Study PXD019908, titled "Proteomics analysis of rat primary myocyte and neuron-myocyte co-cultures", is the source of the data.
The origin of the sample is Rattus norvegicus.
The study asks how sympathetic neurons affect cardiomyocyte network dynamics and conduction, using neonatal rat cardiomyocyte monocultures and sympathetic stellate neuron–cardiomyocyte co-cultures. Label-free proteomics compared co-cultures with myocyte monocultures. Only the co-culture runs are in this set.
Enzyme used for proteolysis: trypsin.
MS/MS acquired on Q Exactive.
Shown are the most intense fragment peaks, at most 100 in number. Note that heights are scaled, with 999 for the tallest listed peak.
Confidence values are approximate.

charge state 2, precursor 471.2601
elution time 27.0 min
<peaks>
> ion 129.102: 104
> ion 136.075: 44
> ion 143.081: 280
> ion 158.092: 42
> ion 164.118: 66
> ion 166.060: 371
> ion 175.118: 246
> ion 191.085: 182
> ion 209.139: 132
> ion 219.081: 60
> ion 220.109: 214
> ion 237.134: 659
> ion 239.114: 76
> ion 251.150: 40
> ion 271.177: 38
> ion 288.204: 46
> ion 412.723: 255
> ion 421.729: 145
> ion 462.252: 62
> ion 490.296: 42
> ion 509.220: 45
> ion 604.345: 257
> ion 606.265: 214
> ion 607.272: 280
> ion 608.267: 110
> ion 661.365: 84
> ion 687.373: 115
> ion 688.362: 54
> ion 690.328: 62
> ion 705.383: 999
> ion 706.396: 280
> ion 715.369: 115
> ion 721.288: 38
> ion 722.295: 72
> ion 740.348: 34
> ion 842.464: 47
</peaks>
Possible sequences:
1) VHTNTTIR (confidence 0.99)
Calculated monoisotopic mass: 940.5090 Da | Precursor mass error: -3.6 ppm | Share of listed intensity explained: 54% | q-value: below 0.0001 | Protein match: Titin (Ttn, A0A8I5ZUN3) | Location: 29716-29723 | Taxon: Rattus norvegicus
Peak assignments: [(175.118, "y1"), (288.204, "y2"), (490.296, "y4"), (604.345, "y5"), (705.383, "y6"), (842.464, "y7"), (421.729, "y7 2+"), (237.134, "b2"), (158.092, "y1-NH3"), (271.177, "y2-NH3"), (687.373, "y6-H2O"), (688.362, "y6-NH3"), (412.723, "y7-H2O 2+"), (209.139, "a2"), (462.252, "parent-H2O 2+"), (239.114, "internal HT")]